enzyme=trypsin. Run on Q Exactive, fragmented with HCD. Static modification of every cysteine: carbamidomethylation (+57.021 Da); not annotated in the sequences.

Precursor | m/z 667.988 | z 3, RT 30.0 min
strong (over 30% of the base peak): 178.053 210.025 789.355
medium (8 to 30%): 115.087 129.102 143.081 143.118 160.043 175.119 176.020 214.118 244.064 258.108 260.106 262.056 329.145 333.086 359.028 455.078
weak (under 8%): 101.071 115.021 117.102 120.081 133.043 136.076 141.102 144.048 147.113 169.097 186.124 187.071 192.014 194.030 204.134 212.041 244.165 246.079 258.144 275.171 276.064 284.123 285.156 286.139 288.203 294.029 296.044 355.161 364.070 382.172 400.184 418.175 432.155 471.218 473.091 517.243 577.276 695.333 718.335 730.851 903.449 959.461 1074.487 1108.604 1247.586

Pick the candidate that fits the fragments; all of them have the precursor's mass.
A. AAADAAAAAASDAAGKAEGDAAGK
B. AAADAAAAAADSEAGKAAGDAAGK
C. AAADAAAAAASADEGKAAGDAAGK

Chosen: A (AAADAAAAAASDAAGKAEGDAAGK).

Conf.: 0.99
Ion assignments: 115.087 a2; 129.102 y1-H2O; 143.081 b2; 147.113 y1; 186.124 a3; 204.134 y2; 214.118 b3; 258.144 y3-NH3; 275.171 y3; 329.145 b4; 382.172 b5-H2O; 400.184 b5; 471.218 b6; 695.333 y16^2+; 718.335 y8; 730.851 y17^2+; 903.449 y10; 1247.586 y14